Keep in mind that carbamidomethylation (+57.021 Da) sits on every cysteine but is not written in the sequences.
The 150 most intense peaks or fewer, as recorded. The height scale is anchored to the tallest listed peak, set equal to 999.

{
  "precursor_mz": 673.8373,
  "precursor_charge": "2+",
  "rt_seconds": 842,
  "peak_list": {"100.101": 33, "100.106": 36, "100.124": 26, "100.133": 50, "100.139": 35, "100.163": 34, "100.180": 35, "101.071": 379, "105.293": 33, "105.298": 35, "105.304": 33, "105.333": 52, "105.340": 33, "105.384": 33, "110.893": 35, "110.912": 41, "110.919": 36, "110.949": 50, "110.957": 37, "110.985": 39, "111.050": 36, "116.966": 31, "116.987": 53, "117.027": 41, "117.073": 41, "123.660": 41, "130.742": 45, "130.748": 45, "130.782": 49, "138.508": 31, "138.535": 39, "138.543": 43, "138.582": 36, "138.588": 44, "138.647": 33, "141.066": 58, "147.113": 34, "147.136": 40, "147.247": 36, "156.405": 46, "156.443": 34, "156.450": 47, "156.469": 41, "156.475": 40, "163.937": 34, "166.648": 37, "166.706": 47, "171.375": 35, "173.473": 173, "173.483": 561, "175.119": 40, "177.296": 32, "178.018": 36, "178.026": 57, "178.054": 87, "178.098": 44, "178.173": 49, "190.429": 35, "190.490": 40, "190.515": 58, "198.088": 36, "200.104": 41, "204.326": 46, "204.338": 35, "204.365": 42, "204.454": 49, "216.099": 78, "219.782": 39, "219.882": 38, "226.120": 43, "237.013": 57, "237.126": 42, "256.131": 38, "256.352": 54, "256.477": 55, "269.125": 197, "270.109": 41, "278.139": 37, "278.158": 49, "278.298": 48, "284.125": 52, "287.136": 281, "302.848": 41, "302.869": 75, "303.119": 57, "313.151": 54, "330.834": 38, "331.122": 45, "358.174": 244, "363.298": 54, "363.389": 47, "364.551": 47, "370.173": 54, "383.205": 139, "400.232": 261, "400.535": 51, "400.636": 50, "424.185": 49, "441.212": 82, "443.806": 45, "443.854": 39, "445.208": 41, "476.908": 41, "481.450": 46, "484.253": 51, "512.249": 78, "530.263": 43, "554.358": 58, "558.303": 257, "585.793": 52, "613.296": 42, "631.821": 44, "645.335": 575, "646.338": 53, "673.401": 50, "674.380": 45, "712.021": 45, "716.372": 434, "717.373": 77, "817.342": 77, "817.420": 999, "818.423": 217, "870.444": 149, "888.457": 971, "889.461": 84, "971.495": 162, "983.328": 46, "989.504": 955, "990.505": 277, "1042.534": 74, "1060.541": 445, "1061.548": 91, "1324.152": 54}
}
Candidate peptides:
1. ASQATATASGTPQR [99%]
Mods: none
Explained intensity: 62%
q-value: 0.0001
Observed mass: 1345.660 Da
What each peak is: 175.119 = y1 | 400.232 = y3 | 558.303 = y5 | 645.335 = y6 | 716.372 = y7 | 817.420 = y8 | 888.457 = y9 | 989.504 = y10 | 1060.541 = y11 | 287.136 = b3 | 358.174 = b4 | 530.263 = b6 | 383.205 = y3-17 | 484.253 = y4-17 | 870.444 = y9-18 | 971.495 = y10-18 | 1042.534 = y11-18 | 141.066 = b2-18 | 269.125 = b3-18 | 270.109 = b3-17 | 441.212 = b5-18 | 512.249 = b6-18 | 613.296 = b7-18 | 198.088 = SQ-18 internal | 200.104 = QA internal | 216.099 = SQ internal | 226.120 = PQ internal | 256.131 = GTP internal | 101.071 = Q immonium | 646.338 = y6 isotope | 717.373 = y7 isotope | 818.423 = y8 isotope | 889.461 = y9 isotope | 990.505 = y10 isotope | 1061.548 = y11 isotope

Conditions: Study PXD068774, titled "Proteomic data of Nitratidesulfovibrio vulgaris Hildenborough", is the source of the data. Species of origin: Nitratidesulfovibrio vulgaris str. Hildenborough. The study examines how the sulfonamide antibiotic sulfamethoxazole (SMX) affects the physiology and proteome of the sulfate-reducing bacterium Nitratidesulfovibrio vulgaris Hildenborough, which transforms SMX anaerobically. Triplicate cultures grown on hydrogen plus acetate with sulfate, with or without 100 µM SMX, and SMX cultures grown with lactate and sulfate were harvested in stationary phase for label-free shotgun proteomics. Experimental condition: strain: Hildenborough DSM 644; material: whole cell pellet; treatment: no sulfamethoxazole; dose: 0 µM; medium: hydrogen, acetate, sulfate; time: day 31, late stationary phase; extract: tryptic digest of crude extract. Peptides were generated by digestion with trypsin. Mass spectrometer: Orbitrap Fusion. Fragmentation method: HCD.